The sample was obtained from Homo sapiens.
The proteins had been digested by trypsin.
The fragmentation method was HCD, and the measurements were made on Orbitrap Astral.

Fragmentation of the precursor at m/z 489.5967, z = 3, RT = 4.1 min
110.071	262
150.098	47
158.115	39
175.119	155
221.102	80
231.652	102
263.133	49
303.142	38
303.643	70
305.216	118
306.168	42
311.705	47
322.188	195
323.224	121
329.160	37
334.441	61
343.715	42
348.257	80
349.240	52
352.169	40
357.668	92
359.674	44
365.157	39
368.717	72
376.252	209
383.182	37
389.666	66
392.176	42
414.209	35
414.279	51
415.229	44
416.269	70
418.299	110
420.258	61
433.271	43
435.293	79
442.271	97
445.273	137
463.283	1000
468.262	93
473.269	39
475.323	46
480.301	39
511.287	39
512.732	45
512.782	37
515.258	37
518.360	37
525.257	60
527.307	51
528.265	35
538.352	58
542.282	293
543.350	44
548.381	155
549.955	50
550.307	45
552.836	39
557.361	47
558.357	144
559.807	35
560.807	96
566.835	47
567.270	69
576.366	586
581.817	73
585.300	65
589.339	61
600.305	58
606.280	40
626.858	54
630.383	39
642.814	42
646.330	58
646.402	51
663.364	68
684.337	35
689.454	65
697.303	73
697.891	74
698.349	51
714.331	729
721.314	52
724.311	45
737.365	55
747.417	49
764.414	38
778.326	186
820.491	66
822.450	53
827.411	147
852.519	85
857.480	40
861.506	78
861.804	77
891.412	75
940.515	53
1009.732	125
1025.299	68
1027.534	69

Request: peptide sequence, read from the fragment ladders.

For the precursor at m/z 489.5967 in charge state 3+, the neutral mass is 1465.768 Da.

y series, read from the C-terminus, starting from water plus a proton (19.018):
y1 175.119: +156.101 = R
y2 322.188: +147.069 = F
y4 606.280: +284.092 = a gap (could be H + M(+15.99), in either order)
y5 721.314: +115.034 = D
y6 778.326: +57.012 = G
y7 891.412: +113.086 = L/I
How far from the last y ion to MH+? 575.36 = an unassigned stretch

From the N-terminus, the b series, with one proton (1.007) as its origin:
b1 376.252: +375.245 = A with the terminal +304.21
b2 463.283: +87.031 = S
b3 576.366: +113.083 = L/I
b4 689.454: +113.088 = L/I
b6 861.506: +172.052 = a gap (could be D + G, in either order)

That gives [+304.2071]-ASLLGD{284.092}FR; these steps do not settle the rest. Any L could be I.

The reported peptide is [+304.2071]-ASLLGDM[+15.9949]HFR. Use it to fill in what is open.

M[+15.9949]H weighs 284.094, for the gap of 284.092.
The whole peptide comes to 1465.767 Da, against 1465.768 measured.

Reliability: high, 99%
Explained peaks: immonium H at 110.071; y1 at 175.119; y4 2+ at 303.643; cleaved tag at 305.216; y2 at 322.188; a1 at 348.257; y6-CH4SO 2+ at 357.668; b1 at 376.252; y6 2+ at 389.666; a2 at 435.293; b2-H2O at 445.273; b2 at 463.283; precursor-CH4SO 3+ at 468.262; y4-CH4SO at 542.282; a3 at 548.381; b3-H2O at 558.357; b3 at 576.366; y4 at 606.280; b4 at 689.454; y6-CH4SO at 714.331; y5 at 721.314; y6 at 778.326; y7-CH4SO at 827.411; b6 at 861.506; y7 at 891.412; y9-CH4SO at 1027.534